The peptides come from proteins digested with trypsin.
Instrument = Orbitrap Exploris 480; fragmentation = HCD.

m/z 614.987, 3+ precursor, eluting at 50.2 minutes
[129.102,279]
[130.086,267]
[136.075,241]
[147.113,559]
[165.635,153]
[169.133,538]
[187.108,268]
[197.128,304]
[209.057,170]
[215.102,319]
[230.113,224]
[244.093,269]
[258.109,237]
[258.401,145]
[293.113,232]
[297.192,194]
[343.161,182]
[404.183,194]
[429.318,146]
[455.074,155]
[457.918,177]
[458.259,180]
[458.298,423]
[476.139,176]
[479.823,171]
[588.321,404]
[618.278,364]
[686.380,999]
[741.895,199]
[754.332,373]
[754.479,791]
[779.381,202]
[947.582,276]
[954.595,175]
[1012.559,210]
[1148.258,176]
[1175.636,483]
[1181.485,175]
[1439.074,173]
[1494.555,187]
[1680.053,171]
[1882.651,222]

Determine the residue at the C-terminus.
K = lysine.

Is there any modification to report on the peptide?
No reportable modification.

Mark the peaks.
mz,ion
147.113,y1+
458.298,y4+
754.479,y7+
1012.559,y9+
1175.636,y10+
588.321,y10++
686.380,y12++
215.102,b2+
343.161,b3+
129.102,y1-H2O+
130.086,y1-NH3+
741.895,y13-H2O++
187.108,a2+
169.133,int(PV-CO)
197.128,int(PV)
230.113,int(QE-CO)
244.093,int(DQ)
258.109,int(QE)
293.113,int(YE)
297.192,int(PAK)
618.278,int(PVYEE)
136.075,Imm-Y

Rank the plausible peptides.
VDQEPVYEEPAKPTIK - confident

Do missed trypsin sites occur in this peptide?
None present.

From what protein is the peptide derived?
WASH complex subunit 2 isoform X1 (LOC113502322, A0A7E5WHK9), residues 252 to 267.